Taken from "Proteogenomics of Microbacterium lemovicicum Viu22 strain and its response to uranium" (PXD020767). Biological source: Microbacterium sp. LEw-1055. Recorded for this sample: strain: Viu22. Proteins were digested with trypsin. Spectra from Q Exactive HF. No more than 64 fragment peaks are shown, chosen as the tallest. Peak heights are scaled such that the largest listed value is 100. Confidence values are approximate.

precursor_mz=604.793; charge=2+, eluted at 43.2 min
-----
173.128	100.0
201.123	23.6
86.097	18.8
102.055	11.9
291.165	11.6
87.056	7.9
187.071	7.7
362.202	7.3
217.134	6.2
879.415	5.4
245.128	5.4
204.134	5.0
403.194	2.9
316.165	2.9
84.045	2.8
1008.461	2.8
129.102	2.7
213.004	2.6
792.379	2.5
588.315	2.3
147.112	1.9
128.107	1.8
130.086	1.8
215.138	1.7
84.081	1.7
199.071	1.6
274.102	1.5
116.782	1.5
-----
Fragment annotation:
84.05 → immonium E-H2O
84.08 → immonium K-NH3
86.10 → immonium L/I
102.06 → immonium E
129.10 → y1-H2O
130.09 → y1-NH3
147.11 → y1
173.13 → a2
187.07 → int. GE
201.12 → b2
204.13 → y2
217.13 → int. PF-CO
245.13 → int. PF
274.10 → int. ESG
291.17 → y3
316.17 → int. PFA
362.20 → y4
403.19 → int. PFAS
588.32 → y6-H2O
792.38 → y8
879.42 → y9
1008.46 → y10
Candidate: SLESGEPFASGK, 99%
Modified residues: none
Calculated monoisotopic mass: 1207.5721 Da
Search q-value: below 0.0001